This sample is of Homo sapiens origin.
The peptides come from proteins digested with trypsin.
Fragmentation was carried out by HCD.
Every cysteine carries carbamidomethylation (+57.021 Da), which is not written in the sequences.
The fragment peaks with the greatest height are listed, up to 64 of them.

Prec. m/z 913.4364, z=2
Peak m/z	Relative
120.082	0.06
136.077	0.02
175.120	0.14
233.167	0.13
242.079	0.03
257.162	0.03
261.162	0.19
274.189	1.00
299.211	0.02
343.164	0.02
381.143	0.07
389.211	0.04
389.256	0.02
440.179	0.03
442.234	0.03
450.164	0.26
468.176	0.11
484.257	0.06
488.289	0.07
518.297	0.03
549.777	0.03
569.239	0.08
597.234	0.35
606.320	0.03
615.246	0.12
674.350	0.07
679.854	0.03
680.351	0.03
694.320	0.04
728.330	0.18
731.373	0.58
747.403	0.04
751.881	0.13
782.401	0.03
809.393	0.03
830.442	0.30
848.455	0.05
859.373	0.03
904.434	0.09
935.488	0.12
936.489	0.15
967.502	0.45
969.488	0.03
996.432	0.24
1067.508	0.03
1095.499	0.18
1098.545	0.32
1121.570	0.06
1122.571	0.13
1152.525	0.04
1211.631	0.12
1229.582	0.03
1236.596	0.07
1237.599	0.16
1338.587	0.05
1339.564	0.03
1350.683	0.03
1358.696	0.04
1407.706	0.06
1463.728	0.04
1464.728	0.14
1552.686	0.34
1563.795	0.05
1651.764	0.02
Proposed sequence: [Gln->pyro-Glu]-QPDGSFLMHVGGEVDVR
Confidence: high
Modified residues: cyclisation to pyroglutamate on the N-terminus
Chemical formula: C79H120N22O26S
Precursor mass error: +6.4 ppm
Matched intensity: 79%
Cleavages seen: 13 of 16
Organism: Homo sapiens
Order taken from the database: Q1-P2, G12-E13, V14-D15
Ion assignments: imm F at 120.08; y1 at 175.12; int FL-CO at 233.17; y2-NH3 at 257.16; int FL at 261.16; y2 at 274.19; int VGGE at 343.16; b4 at 381.14; a5 at 440.18; b5-H2O at 450.16; b5 at 468.18; y9++ at 484.26; y4 at 488.29; y10++ at 549.78; b6-H2O at 597.23; y11++ at 606.32; b6 at 615.25; y6 at 674.35; y12++ at 679.85; y12++ isotope at 680.35; b7 at 728.33; y7 at 731.37; y14++ at 751.88; y15++ at 809.39; y8 at 830.44; b8 at 859.37; prec-H2O++ at 904.43; y9 at 967.50; b9 at 996.43; a10 at 1067.51; b10 at 1095.50; y10 at 1098.55; b11 at 1152.53; y11 at 1211.63; b13 at 1338.59; y12 at 1358.70; b15 at 1552.69; b16 at 1651.76